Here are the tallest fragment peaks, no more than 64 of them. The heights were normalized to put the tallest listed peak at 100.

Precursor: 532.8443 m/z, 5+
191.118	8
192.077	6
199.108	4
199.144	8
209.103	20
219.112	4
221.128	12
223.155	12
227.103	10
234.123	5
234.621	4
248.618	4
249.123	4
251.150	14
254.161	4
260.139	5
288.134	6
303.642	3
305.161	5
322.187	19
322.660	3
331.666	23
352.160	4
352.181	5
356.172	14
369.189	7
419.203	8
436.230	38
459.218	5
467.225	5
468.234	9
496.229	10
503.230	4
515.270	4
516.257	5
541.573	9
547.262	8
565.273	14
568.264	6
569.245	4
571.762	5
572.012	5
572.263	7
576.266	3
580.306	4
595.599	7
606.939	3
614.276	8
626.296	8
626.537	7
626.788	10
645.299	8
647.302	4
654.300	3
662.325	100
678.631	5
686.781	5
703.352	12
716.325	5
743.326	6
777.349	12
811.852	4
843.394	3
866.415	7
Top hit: GTFAHLSELHC[Carbamidomethyl]DKLHVDPENFR, carrying a calcium ion in place of two protons (+37.947 Da) at an undetermined site (weak, 40%); else another sequence or form (weak, 60%)
Observed mass: 2659.185 Da
Interpreted peaks:
322.187 y2
436.230 y3
565.273 y4
662.325 y5
331.666 y5^2
777.349 y6
678.631 y16^3
716.325 y17^3
843.394 b8
595.599 b15^3
305.161 y2-NH3
419.203 y3-NH3
547.262 y4-H2O
645.299 y5-NH3
322.660 y5-H2O^2
288.134 b3-H2O
496.229 b5-H2O
248.618 b5-H2O^2
191.118 int. FA-CO
199.108 int. PE-CO
209.103 int. AH
219.112 int. FA
221.128 int. TF-CO
223.155 int. HL-CO
227.103 int. PE
249.123 int. TF
251.150 int. HL
352.160 int. HVD
356.172 int. FAH
467.225 int. HLSE

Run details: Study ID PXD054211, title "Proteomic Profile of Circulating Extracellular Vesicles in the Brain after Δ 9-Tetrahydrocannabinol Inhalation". This sample is of Rattus norvegicus origin. CSF EVs isolated by size-exclusion columns, lysed in RIPA, chloroform/methanol precipitated, reduced, alkylated, trypsin digested, C18 desalted; nanoLC-MS/MS on Q Exactive HF-X with HCD, label-free quantitation, triplicate injections. Experimental condition: strain: Wistar; material: cerebrospinal fluid extracellular vesicles; extract: size-exclusion EV isolation, RIPA lysis, tryptic digest. enzyme=trypsin. MS/MS acquired on Q Exactive HF-X.